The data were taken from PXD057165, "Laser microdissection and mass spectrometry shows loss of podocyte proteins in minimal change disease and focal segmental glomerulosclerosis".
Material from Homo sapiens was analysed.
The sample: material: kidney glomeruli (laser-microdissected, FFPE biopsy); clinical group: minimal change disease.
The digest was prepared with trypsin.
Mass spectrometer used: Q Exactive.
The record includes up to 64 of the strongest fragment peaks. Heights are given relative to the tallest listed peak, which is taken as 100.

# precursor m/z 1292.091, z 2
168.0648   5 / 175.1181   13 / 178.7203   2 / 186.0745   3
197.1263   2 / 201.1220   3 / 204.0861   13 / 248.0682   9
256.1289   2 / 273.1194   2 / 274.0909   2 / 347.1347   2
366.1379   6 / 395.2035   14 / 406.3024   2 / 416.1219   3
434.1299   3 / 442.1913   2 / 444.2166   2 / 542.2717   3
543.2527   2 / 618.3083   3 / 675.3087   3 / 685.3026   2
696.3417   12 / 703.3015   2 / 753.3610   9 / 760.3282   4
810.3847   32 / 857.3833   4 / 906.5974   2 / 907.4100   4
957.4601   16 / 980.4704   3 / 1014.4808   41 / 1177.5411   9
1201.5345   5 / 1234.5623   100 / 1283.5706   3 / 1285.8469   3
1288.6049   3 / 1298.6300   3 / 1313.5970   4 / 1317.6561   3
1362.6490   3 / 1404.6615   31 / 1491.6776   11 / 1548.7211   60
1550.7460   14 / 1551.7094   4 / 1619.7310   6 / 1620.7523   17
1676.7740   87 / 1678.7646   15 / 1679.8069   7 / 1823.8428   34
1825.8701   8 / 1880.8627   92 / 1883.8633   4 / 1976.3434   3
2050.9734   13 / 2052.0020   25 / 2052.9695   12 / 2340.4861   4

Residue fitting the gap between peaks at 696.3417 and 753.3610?
With a residue mass of 57.0215, glycine (G) matches the gap of 57.0193.

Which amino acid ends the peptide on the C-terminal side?
Residue: arginine (R).

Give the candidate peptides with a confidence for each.
ADSC(cam)VGLGFGAGSGIGYGFGGPGFGYR
Probability: 99%

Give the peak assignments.
y1+ at 175.12, int(SC(cam)) at 248.07, int(GAGS) at 273.12, int(SC(cam)V) at 347.13, y3+ at 395.20, b4-H2O+ at 416.12, b4+ at 434.13, y4+ at 542.27, a7+ at 675.31, b7-H2O+ at 685.30, y6+ at 696.34, b7+ at 703.30, y7+ at 753.36, b8+ at 760.33, y8+ at 810.38, b9+ at 907.41, y9+ at 957.46, y10+ at 1014.48, y11+ at 1177.54, y12+ at 1234.56, prec-NH3++ at 1283.57, y14+ at 1404.66, y15+ at 1491.68, y16+ at 1548.72, b17-H2O+ at 1551.71, y17+ at 1619.73, y18+ at 1676.77, y19+ at 1823.84, y20+ at 1880.86, y22+ at 2050.97

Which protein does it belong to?
Keratin, type II cuticular Hb4 (KRT84, Q9NSB2), residues 99 to 125.

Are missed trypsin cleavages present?
None.

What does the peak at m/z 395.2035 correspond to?
m/z 395.2035 is assigned as y3+, that is, the last 3 residues (GYR), charge 1+.

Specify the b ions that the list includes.
b4, b7, b8 and b9.